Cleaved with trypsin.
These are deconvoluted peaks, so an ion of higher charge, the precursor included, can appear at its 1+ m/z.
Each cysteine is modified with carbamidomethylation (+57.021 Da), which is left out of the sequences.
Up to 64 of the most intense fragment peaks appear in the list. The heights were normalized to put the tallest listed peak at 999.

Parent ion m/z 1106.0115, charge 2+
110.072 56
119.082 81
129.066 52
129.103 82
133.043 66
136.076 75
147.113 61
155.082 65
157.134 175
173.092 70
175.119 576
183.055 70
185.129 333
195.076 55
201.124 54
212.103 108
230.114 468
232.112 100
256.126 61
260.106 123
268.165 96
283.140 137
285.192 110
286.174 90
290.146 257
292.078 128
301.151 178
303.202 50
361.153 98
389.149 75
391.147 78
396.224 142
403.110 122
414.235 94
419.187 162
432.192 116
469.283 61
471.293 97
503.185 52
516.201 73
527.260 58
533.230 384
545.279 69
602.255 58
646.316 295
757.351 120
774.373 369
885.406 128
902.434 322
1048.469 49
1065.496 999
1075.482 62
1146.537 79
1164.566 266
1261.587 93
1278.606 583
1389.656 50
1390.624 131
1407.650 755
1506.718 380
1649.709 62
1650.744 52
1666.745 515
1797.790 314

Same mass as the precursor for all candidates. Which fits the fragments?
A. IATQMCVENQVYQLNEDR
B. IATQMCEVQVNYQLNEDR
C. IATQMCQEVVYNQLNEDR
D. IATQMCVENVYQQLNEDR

D, peptide IATQMCVENVYQQLNEDR.

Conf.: 99%
Peak labels: y8 1065.496 | y11 1407.650 | y10 1278.606 | y1 175.119 | y13 1666.745 | int TQ 230.114 | y4 533.230 | y12 1506.718 | y6 774.373 | b2 185.129 | y7 902.434 | y14 1797.790 | y5 646.316 | y9 1164.566 | y2 290.146 | int ATQ 301.151 | a2 157.134 | y3 419.187 | b4-H2O 396.224 | int ATQ-H2O 283.140 | y11-NH3 1390.624 | int MC 292.078 | y7-NH3 885.406 | int QM 260.106 | y6-NH3 757.351 | int ATQM 432.192 | int TQ-H2O 212.103 | int QM-CO 232.112 | int TQM 361.153 | b3-H2O 268.165 | b4 414.235 | y10-NH3 1261.587 | b3 286.174 | b10 1146.537 | int MCV 391.147 | Imm-Y 136.076 | int CVE 389.149 | y4-NH3 516.201 | int AT 173.092 | b5 545.279 | Imm-C(cam) 133.043 | int AT-H2O 155.082 | y13-NH3 1649.709 | b5-H2O 527.260 | y8-NH3 1048.469